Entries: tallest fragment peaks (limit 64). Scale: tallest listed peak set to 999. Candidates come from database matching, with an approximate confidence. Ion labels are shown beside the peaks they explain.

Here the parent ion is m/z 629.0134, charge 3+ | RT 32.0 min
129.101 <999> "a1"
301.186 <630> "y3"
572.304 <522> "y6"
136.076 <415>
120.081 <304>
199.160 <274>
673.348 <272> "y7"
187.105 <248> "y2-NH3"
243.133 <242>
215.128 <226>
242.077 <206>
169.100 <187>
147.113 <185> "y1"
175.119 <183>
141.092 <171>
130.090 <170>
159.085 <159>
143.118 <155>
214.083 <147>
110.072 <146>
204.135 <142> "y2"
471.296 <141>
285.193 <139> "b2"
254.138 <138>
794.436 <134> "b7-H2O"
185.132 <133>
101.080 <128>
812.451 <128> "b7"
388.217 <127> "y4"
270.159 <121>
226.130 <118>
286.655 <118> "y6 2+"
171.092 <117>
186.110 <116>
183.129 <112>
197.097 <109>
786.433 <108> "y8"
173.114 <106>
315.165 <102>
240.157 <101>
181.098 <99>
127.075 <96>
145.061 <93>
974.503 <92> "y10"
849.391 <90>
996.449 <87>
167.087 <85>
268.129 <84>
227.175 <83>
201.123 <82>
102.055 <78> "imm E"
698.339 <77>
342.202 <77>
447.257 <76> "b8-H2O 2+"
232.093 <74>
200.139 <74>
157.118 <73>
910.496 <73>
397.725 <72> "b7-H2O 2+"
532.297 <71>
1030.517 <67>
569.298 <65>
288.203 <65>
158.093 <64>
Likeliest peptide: [Carbamidomethyl]-VKLESPTVSTLTPSSPGK [0.70]; alternatively something unlisted [0.30]
Neutral mass: 1884.018 Da

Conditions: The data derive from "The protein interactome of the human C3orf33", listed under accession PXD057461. Derived from Homo sapiens. Recorded for this sample: strain: U2OS; material: cells; genotype: stable expression of 3xFlag-tagged C3orf33; treatment: anti-Flag affinity purification; medium: DMEM high glucose with 10% FBS; extract: anti-Flag bead eluate (3xFlag peptide competition). enzyme=trypsin. The instrument was Q Exactive.